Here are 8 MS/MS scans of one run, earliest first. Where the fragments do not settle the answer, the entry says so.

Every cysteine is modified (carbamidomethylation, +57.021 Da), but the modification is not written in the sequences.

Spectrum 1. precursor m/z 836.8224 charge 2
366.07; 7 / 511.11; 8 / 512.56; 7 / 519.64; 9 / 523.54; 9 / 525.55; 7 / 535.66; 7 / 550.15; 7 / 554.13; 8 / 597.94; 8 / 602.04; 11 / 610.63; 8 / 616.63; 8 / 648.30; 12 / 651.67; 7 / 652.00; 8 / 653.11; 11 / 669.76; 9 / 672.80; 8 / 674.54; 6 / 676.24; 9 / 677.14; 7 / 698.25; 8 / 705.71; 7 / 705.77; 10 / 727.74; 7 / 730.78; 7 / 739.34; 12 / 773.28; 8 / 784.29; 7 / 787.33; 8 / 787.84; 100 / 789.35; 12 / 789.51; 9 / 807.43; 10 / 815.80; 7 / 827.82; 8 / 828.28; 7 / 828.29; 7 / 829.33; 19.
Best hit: S(ph)LS(ph)DSESDDSKSKK
Estimated probability: 10%
Other contenders: S(ph)LSDSES(ph)DDSKSKK (prob. 5%); S(ph)LSDSESDDS(ph)KSKK (prob. 5%); S(ph)LSDSESDDSKS(ph)KK (prob. 5%)
The site of the modification is ambiguous.
Ion assignments (top candidate): 787.84: precursor-H3PO4++, 807.43: y7, 827.82: precursor-H2O++, 828.29: precursor-NH3++

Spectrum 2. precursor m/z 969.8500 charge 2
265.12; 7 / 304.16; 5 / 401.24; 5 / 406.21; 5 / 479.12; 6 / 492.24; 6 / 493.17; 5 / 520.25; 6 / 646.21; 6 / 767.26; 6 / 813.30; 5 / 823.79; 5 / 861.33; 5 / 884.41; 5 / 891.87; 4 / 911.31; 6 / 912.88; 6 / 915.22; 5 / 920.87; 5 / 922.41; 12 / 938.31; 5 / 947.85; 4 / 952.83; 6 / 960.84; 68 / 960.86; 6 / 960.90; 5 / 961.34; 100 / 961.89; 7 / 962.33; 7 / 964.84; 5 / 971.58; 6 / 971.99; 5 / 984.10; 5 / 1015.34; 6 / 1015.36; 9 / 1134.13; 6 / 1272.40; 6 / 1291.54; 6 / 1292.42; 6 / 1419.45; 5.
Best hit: EYINECDSDY(ph)HEER
Estimated probability: 90%
Share of listed intensity explained: 59%
Protein: Ubiquitin carboxyl-terminal hydrolase 9X (USP9X, Q93008)
Protein positions: 859-872
Taxon: Homo sapiens
Ion assignments: 265.12: a2, 520.25: b4, 767.26: y11++, 813.30: y5, 823.79: y12++, 911.31: y6-NH3, 920.87: precursor-H3PO4++, 960.84: precursor-H2O++, 961.34: precursor-NH3++, 1015.36: y7, 1272.40: y9-H2O, 1419.45: y10

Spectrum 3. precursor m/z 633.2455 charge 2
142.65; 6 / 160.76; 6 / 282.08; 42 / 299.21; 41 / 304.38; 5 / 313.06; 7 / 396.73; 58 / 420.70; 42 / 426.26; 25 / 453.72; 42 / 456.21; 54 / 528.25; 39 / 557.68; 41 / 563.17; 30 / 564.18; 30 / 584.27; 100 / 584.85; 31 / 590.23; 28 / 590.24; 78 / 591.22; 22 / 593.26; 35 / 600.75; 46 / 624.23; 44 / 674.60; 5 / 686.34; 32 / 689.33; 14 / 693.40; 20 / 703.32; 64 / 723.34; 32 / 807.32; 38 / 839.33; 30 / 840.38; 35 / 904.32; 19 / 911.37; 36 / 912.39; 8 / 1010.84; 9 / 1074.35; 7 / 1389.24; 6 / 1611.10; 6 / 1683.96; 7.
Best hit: (pyro)-QY(ph)AHIY(ph)ATR
Estimated probability: 98%
Share of listed intensity explained: 28%
Protein: DNA polymerase delta subunit 2 (POLD2, P49005)
Protein positions: 49-57
Taxon: Homo sapiens
Ion assignments: 282.08: b4++, 420.70: y6++, 456.21: y7++, 563.17: b4, 590.23: y4, 624.23: precursor-H2O++, 703.32: y5, 840.38: y6, 1074.35: b8-NH3

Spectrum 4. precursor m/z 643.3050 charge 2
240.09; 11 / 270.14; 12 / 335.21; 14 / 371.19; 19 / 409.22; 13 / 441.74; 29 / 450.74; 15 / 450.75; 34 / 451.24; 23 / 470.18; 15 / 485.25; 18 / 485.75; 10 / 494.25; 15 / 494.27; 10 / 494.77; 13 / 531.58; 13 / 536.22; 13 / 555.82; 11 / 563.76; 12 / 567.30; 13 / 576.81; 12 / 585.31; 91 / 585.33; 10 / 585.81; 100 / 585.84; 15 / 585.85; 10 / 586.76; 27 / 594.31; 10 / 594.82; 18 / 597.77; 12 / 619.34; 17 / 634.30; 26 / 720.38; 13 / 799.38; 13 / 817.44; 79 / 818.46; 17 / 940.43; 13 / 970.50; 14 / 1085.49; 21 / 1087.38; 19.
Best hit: ISST(ph)PTTETIR
Estimated probability: 70%
Other contenders: ISS(ph)TPTTETIR (prob. 25%)
The site of the modification is ambiguous.
Protein: ATPase family AAA domain-containing protein 5 (ATAD5, Q96QE3)
Protein positions: 600-610
Taxon: Homo sapiens
Ion assignments (top candidate): 371.19: b4-H3PO4, 409.22: y7++, 450.74: y8-H3PO4++, 494.25: y9-H3PO4++, 586.76: y10++, 594.31: precursor-H3PO4++, 619.34: y5, 634.30: precursor-H2O++, 720.38: y6, 799.38: b8-H3PO4, 817.44: y7, 1085.49: y9

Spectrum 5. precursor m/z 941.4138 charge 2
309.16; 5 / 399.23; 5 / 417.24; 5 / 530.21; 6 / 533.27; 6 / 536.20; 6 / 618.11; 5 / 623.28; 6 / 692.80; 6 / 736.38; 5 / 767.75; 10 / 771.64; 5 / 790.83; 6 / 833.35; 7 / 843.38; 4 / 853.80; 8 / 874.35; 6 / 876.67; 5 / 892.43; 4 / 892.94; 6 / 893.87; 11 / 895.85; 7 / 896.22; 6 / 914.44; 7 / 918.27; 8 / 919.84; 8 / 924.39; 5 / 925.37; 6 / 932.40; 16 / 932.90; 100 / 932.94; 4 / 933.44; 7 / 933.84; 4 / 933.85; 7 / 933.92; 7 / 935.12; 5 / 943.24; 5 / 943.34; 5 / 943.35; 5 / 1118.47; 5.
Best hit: QASHAQLGDAY(ph)DQEIR
Estimated probability: 60%
Ion assignments: 399.23: y3-H2O, 417.24: y3, 536.20: y8-H2O++, 623.28: b6, 736.38: b7, 833.35: y14-NH3++, 892.43: precursor-H3PO4++, 932.40: precursor-H2O++, 932.90: precursor-NH3++

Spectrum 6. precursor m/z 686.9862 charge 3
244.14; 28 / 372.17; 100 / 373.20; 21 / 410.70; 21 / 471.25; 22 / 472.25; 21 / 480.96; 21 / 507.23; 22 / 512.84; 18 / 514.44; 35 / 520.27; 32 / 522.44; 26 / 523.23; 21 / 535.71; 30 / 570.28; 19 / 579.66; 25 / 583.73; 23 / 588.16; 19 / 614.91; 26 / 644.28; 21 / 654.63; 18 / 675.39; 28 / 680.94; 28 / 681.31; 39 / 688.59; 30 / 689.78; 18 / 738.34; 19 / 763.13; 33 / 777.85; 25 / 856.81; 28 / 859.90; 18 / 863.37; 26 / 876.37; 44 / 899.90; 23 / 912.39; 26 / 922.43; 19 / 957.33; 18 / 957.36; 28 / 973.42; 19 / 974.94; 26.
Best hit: IEEVLSPEGS(ph)PSKS(ph)PSKK
Estimated probability: 15%
Other contenders: IEEVLSPEGSPSKS(ph)PS(ph)KK (prob. 10%); IEEVLS(ph)PEGSPSKS(ph)PSKK (prob. 10%); IEEVLSPEGSPS(ph)KS(ph)PSKK (prob. 5%)
The site of the modification is ambiguous.
Ion assignments (top candidate): 372.17: b3, 471.25: b4, 681.31: precursor-NH3+++, 899.90: y16-H2O++, 973.42: y17++

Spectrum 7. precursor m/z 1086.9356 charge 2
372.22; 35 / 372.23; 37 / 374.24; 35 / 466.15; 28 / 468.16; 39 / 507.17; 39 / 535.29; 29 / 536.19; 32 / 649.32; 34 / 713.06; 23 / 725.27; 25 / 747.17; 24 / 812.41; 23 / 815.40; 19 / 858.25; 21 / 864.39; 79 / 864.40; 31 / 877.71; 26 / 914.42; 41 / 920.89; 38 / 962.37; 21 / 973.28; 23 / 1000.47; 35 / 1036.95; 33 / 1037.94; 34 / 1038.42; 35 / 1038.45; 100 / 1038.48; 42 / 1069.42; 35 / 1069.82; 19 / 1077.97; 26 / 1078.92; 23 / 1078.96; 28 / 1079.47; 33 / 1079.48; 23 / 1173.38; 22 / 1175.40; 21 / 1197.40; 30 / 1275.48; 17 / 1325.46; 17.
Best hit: SCSMS(ph)PQDTVTSYNYPQK
Estimated probability: 85%
Other contenders: SCS(ph)MSPQDTVTSYNYPQK (prob. 5%)
The site of the modification is ambiguous.
Share of listed intensity explained: 24%
Protein: UDP-N-acetylglucosamine transferase subunit ALG13 (ALG13, Q9NP73)
Protein positions: 826-843
Taxon: Homo sapiens
Ion assignments (top candidate): 372.22: y3, 466.15: b4, 535.29: y4, 649.32: y5, 858.25: b7, 914.42: y16-H3PO4++, 973.28: b8, 1000.47: y8, 1037.94: precursor-H3PO4++, 1173.38: b10

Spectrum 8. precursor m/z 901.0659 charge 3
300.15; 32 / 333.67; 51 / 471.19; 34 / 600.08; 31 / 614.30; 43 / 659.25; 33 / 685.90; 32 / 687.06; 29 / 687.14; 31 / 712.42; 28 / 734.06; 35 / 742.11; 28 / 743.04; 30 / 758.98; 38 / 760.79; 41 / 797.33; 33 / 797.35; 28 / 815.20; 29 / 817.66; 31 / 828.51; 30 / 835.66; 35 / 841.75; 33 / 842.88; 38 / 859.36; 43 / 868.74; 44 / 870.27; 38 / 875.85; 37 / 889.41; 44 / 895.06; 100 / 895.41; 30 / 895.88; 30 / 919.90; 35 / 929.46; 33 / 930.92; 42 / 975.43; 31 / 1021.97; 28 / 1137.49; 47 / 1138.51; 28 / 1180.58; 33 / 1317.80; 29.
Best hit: EDALDDSVSSSSVHAS(ph)PLASS(ph)PVRK
Estimated probability: 15%
Other contenders: EDALDDSVSSSSVHASPLAS(ph)S(ph)PVRK (prob. 10%); EDALDDSVSSSSVHAS(ph)PLAS(ph)SPVRK (prob. 5%)
The site of the modification is ambiguous.
Ion assignments (top candidate): 333.67: y5++, 659.25: b6, 895.06: precursor-H2O+++, 919.90: y17-H2O++, 929.46: y18-H3PO4++, 1021.97: y19++

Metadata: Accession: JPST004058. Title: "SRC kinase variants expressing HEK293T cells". Taxonomy: Homo sapiens. HEK293T cells expressing GFP-fused SRC kinase domain variants were compared with GFP-only control cells. Phosphopeptides were enriched and analysed by phosphoproteomics to study the effects of the variants. Enzyme: trypsin.